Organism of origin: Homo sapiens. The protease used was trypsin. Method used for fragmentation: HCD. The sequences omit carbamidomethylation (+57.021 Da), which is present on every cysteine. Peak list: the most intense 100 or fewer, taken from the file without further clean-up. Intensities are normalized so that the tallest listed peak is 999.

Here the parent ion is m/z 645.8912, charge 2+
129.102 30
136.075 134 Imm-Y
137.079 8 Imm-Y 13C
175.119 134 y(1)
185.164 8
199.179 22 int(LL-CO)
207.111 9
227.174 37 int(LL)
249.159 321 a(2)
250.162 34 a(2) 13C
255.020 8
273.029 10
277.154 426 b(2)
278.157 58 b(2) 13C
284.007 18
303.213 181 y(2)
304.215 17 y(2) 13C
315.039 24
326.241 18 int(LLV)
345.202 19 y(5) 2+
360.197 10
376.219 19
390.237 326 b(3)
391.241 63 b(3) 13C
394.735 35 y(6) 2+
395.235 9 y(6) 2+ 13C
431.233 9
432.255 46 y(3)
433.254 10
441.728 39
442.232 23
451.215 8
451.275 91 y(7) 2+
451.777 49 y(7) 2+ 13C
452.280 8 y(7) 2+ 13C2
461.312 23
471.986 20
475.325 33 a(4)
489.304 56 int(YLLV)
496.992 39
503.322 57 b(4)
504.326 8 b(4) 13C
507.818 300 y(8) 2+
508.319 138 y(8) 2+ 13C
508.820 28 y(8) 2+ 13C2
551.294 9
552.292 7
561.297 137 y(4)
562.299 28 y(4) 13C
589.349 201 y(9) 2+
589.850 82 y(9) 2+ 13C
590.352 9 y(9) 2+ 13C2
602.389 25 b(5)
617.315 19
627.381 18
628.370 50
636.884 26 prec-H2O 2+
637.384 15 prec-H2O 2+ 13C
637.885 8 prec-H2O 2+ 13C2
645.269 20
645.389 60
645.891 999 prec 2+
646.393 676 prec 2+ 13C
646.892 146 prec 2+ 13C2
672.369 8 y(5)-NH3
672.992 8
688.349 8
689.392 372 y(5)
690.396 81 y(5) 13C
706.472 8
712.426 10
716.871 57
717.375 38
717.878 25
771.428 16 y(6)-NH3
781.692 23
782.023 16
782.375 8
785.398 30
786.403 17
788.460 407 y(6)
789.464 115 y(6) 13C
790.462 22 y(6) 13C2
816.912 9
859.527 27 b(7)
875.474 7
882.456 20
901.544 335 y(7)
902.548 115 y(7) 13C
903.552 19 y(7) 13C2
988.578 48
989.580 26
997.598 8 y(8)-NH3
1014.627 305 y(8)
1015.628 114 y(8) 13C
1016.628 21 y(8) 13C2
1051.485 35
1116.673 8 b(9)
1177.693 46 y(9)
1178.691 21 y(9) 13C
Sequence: IYLLVKEEKR (0.99)
PTMs: none
Intensity explained: 89%
Backbone bonds with an ion: 9 of 9
Protein's organism: Homo sapiens
Stretches of unproven order: none